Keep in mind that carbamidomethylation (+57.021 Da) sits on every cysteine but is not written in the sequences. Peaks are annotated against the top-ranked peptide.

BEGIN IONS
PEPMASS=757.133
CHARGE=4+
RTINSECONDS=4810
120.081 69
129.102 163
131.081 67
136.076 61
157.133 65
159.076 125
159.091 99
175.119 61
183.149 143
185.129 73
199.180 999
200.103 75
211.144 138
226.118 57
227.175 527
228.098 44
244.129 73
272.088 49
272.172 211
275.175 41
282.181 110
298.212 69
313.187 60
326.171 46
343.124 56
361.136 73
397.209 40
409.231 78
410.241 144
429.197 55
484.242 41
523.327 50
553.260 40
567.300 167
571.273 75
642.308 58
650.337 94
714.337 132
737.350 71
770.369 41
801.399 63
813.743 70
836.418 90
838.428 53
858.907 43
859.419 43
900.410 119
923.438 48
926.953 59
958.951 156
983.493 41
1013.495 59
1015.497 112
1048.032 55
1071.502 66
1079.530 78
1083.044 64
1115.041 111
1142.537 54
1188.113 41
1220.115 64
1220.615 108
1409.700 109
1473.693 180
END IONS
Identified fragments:
131.081 internal-AS-CO
136.076 imm(Y)
157.133 internal-LA-CO
159.076 internal-AS
159.091 imm(W)
175.119 y1
183.149 internal-PL-CO
185.129 internal-LA
199.180 a2
200.103 internal-AQ
211.144 internal-PL
227.175 b2
244.129 internal-DK
272.172 y2
282.181 internal-PLA
298.212 b3
313.187 internal-LAQ
326.171 internal-DPL
361.136 internal-ASSD
397.209 internal-DPLA
409.231 y3
410.241 internal-PLAQ
429.197 internal-IAED
523.327 internal-PLAQI
567.300 y5
650.337 y6-CH4SO
714.337 y6
737.350 y12 2+
801.399 y13 2+
813.743 y21 3+
836.418 y7-CH4SO
858.907 y14 2+
900.410 y7
923.438 y15 2+
926.953 y16-CH4SO 2+
958.951 y16 2+
983.493 y17-CH4SO 2+
1013.495 y8
1015.497 y17 2+
1079.530 y18 2+
1083.044 y19-CH4SO 2+
1115.041 y19 2+
1142.537 y9
1188.113 y21-CH4SO 2+
1220.115 y21 2+
1220.615 y21 2+ M+1
1409.700 y12-CH4SO
1473.693 y12
Matches:
* LLASSDPLAQIAEDKPYAELWM[Oxidation]GTHPR	almost certain
PTMs: oxidation on M22; Explained intensity: 85%; Bonds covered: 19 of 26; From protein: Mannose-6-phosphate isomerase (MPI, P34949); Taxon: Homo sapiens; Precursor neutral mass: 3024.503 Da; Residues the ladder does not order: S4-D6, P7-L8, P16-A18, G23-T24

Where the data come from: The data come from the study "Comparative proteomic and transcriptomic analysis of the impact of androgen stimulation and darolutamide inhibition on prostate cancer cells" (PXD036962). Taxonomy: Homo sapiens. Sample conditions: strain: VCaP; material: prostate cancer cell line. Protease for the digest: trypsin. MS/MS on Q Exactive Plus, fragmentation by HCD.